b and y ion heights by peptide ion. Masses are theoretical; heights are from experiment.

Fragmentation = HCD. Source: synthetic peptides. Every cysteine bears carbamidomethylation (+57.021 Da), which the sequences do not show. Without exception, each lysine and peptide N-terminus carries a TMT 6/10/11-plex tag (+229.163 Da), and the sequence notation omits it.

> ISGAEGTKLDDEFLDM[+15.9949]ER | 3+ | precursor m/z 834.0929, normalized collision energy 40
{175.119, 100} = y1, {304.162, 26} = y2, {343.254, 64} = b1, {430.286, 26} = b2, {451.197, 17} = y3, {487.308, 23} = b3,
{558.345, 30} = b4, {601.861, 24} = b8^2+, {658.403, 10} = b9^2+, {687.387, 31} = b5, {715.916, 39} = b10^2+, {744.409, 16} = b6,
{773.430, 69} = b11^2+, {837.951, 39} = b12^2+, {845.457, 11} = b7, {911.485, 14} = b13^2+, {955.419, 1} = y7, {968.027, 4} = b14^2+,
{1025.541, 14} = b15^2+

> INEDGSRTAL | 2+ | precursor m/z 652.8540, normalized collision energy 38
{132.102, 8} = y1, {203.139, 8} = y2, {343.254, 28} = b1, {457.297, 12} = b2, {501.264, 24} = b7^2+, {551.788, 8} = b8^2+,
{586.340, 20} = b3, {587.307, 16} = b9^2+, {604.341, 100} = y6, {701.367, 72} = b4, {719.368, 12} = y7, {758.388, 12} = b5,
{845.420, 12} = b6, {848.411, 4} = y8, {962.454, 28} = y9

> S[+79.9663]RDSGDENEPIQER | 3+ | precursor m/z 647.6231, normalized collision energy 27
{175.119, 23} = y1, {277.138, 6} = b2^2+, {304.162, 7} = y2, {321.682, 16} = y5^2+, {334.652, 33} = b3^2+, {378.168, 7} = b4^2+,
{432.220, 7} = y3, {464.192, 70} = b6^2+, {528.713, 24} = b7^2+, {585.735, 21} = b8^2+, {637.286, 5} = y11^2+, {650.256, 100} = b9^2+,
{698.783, 7} = b10^2+, {755.329, 8} = b4, {771.400, 11} = y6, {819.354, 8} = b12^2+, {883.875, 9} = b13^2+, {885.442, 17} = y7,
{1014.485, 23} = y8, {1186.533, 5} = y10, {1273.566, 8} = y11

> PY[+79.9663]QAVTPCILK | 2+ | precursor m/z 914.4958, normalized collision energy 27
{376.276, 88} = y1, {489.360, 29} = y2, {570.253, 13} = b2, {698.311, 15} = b3, {769.348, 21} = b4, {859.527, 100} = y5,
{868.417, 46} = b5, {960.575, 53} = y6, {969.464, 43} = b6, {1059.643, 10} = y7, {1130.681, 15} = y8, {1339.632, 11} = b9,
{1452.716, 18} = b10

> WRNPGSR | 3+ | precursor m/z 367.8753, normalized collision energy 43
{175.119, 100} = y1, {208.616, 14} = y4^2+, {262.151, 10} = y2, {286.679, 17} = b2^2+, {319.172, 47} = y3, {343.688, 16} = y6^2+,
{416.225, 83} = y4, {530.268, 17} = y5

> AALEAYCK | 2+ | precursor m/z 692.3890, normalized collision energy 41
{301.207, 75} = b1, {372.244, 85} = b2, {376.276, 39} = y1, {485.328, 55} = b3, {536.306, 56} = y2, {614.371, 100} = b4,
{685.408, 66} = b5, {699.370, 42} = y3, {770.407, 41} = y4, {848.472, 25} = b6, {899.449, 26} = y5, {1008.502, 10} = b7,
{1012.534, 15} = y6, {1083.571, 22} = y7

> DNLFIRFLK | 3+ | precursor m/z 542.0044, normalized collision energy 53
{345.197, 48} = b1, {376.276, 41} = y1, {459.240, 100} = b2, {489.360, 18} = y2, {494.793, 4} = b6^2+, {526.845, 1} = y6^2+,
{572.324, 58} = b3, {636.428, 12} = y3, {640.408, 1} = y8^2+, {719.393, 23} = b4, {832.477, 5} = b5

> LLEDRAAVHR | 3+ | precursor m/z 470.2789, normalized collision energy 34
{175.119, 100} = y1, {312.178, 9} = y2, {343.254, 11} = b1, {355.214, 54} = y6^2+, {411.246, 9} = y3, {412.728, 85} = y7^2+,
{428.758, 22} = b5^2+, {456.338, 15} = b2, {482.283, 12} = y4, {499.795, 10} = b7^2+, {533.791, 10} = y9^2+, {549.329, 23} = b8^2+,
{585.381, 41} = b3, {617.859, 62} = b9^2+, {700.408, 20} = b4

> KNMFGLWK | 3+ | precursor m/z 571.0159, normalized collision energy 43
{294.218, 15} = b1^2+, {351.239, 60} = b2^2+, {376.276, 100} = y1, {416.759, 56} = b3^2+, {490.294, 32} = b4^2+, {518.804, 88} = b5^2+,
{562.355, 85} = y2, {575.346, 31} = b6^2+, {587.428, 11} = b1, {668.386, 7} = b7^2+, {675.439, 13} = y3, {701.471, 16} = b2,
{732.461, 46} = y4, {832.512, 8} = b3, {879.529, 21} = y5, {979.580, 8} = b4, {1010.569, 4} = y6, {1036.601, 20} = b5,
{1124.612, 8} = y7, {1149.685, 9} = b6

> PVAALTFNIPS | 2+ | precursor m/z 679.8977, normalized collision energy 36
{203.103, 100} = y2, {316.187, 3} = y3, {426.291, 8} = b2, {497.328, 16} = b3, {568.366, 33} = b4, {681.450, 40} = b5,
{782.497, 35} = b6, {929.566, 11} = b7, {1043.609, 50} = b8, {1156.693, 7} = b9